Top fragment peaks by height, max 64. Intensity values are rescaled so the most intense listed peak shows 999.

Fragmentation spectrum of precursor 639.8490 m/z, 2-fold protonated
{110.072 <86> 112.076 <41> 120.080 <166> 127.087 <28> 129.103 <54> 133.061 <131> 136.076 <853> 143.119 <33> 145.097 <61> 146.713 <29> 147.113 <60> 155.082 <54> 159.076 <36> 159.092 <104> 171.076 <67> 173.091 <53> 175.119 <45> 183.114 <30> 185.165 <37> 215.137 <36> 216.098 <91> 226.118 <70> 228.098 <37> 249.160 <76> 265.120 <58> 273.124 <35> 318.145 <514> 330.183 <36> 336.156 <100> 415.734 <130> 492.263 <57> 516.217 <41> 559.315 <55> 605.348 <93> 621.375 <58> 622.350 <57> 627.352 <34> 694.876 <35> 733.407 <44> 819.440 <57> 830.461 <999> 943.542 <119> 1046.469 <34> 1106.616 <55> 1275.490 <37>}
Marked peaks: 129.103 -> y1-H2O, 136.076 -> Imm-Y, 145.097 -> a2, 147.113 -> y1, 155.082 -> b2-H2O, 173.091 -> b2, 215.137 -> int LT, 226.118 -> int PQ, 265.120 -> int TY, 318.145 -> b3-H2O, 336.156 -> b3, 415.734 -> y7^2, 492.263 -> y4, 605.348 -> y5, 733.407 -> y6, 830.461 -> y7, 943.542 -> y8, 1106.616 -> y9
Peptide: ATYLPQLTTE[+14.0157]K
Estimated confidence: high, 85%
Runners-up: something else (very low, 15%)
Molecular formula: C58H95N13O19 | Calculated monoisotopic mass: 1277.6867 Da | Explained intensity: 69% | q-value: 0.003 | Protein match: Short/branched chain specific acyl-CoA dehydrogenase, mitochondrial (ACADSB, P45954) | Location: 160-170 | Precursor neutral mass: 1277.683 Da

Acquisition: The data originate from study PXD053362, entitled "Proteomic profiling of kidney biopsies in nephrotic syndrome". The biological source of the sample is Homo sapiens. Conditions of this sample: material: laser-microdissected kidney biopsy tissue (FFPE); clinical group: idiopathic nephrotic syndrome. Proteins were subjected to digestion with trypsin. Acquisition details: instrument Orbitrap Exploris 480, fragmentation HCD.